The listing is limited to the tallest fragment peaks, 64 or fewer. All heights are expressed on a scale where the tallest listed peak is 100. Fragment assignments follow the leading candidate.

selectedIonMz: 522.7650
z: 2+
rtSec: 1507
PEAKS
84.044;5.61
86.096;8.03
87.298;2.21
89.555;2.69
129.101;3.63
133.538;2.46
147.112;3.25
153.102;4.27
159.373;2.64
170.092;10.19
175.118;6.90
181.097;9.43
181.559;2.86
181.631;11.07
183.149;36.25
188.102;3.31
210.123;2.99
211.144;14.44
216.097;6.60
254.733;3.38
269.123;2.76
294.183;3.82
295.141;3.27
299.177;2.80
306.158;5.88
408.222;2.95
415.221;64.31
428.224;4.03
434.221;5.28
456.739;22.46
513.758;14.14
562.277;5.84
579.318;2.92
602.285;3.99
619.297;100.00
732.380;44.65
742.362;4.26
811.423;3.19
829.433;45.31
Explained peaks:
y1 175.118
y2 306.158
y3 434.221
y4 562.277
y5 619.297
y6 732.380
y7 829.433
y7²⁺ 415.221
b3 216.097
y8-H2O²⁺ 456.739
b4-H2O 295.141
b5-H2O 408.222
a3 188.102
parent-H2O²⁺ 513.758
internal-PI-CO 183.149
internal-PI 211.144
Imm-Q-NH3 84.044
Imm-L/I 86.096
Candidate: GGTPIGQQMR - 99%
Calculated mass: 1043.5182 Da
Precursor neutral mass: 1043.515 Da
Residues the ladder does not order: G1-T3

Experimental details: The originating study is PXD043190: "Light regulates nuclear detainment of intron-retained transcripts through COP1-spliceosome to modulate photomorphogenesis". Taxonomy: Arabidopsis thaliana. Digested with trypsin. Recorded with HCD fragmentation (instrument: Orbitrap Fusion).